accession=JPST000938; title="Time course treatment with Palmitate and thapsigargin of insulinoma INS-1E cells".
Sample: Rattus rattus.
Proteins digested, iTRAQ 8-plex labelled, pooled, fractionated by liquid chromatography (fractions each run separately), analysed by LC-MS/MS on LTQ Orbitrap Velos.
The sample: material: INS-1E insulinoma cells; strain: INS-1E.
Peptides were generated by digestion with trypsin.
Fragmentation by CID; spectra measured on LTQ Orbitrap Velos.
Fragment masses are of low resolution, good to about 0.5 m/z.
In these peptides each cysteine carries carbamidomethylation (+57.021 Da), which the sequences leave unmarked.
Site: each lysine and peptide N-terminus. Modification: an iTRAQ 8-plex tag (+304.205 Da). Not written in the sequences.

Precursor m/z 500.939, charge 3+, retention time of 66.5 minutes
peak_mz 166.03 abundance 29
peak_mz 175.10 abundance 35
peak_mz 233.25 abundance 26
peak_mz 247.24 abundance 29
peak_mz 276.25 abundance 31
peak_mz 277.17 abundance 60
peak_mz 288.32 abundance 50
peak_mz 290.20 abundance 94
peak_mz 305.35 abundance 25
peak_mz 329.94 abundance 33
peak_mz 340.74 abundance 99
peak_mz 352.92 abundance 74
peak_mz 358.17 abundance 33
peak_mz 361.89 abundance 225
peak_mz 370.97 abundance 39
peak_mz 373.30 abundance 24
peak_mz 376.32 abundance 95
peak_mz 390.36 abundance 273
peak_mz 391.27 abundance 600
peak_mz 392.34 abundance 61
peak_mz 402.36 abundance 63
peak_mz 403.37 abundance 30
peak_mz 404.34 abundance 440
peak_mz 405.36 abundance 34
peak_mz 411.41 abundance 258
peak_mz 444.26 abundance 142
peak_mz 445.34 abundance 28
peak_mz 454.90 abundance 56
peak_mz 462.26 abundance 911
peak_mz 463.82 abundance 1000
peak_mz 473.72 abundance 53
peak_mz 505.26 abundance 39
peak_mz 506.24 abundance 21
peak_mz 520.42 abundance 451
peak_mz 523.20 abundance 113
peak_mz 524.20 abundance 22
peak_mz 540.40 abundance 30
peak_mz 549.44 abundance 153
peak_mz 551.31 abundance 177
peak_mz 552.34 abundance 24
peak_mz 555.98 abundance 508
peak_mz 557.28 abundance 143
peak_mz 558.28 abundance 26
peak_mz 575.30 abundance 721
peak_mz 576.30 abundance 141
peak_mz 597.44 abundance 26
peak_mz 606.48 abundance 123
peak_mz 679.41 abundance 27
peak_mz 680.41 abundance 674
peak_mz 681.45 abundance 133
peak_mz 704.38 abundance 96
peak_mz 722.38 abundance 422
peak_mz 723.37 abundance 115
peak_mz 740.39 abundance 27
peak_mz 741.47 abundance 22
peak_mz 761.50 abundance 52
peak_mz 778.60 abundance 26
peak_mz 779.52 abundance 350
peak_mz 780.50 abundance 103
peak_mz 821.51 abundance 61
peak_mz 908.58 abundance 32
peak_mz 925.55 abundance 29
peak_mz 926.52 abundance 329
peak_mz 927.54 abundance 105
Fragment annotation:
ion	m/z
y1	175.10
y2	290.20
y3	391.27
y4	462.26
y5	575.30
y5(2+)	288.32
y6	722.38
y6(2+)	361.89
y7	821.51
y7(2+)	411.41
y9(2+)	549.44
b1	404.34
b2	551.31
b3	680.41
b3(2+)	340.74
b4	779.52
b4(2+)	390.36
b5	926.52
b5(2+)	463.82
b6(2+)	520.42
b7(2+)	555.98
b8(2+)	606.48
y3-H2O	373.30
y4-H2O	444.26
y5-H2O	557.28
y6-H2O	704.38
b4-H2O	761.50
a1	376.32
y3 13C	392.34
b1 13C	405.36
y4-H2O 13C	445.34
b2 13C	552.34
y5 13C	576.30
b3 13C	681.45
y6 13C	723.37
b4 13C	780.50
b5 13C	927.54
Top candidate: VFEVM[+15.9949]LATDR, probability 0.99
Modifications: oxidation on M5
Formula: C59[13C]7H109N16[15N]O20S
Intensity explained: 90%
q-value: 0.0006
Protein match: Protein-L-isoaspartate(D-aspartate) O-methyltransferase (Pcmt1, P22062)
Measured neutral mass: 1499.795 Da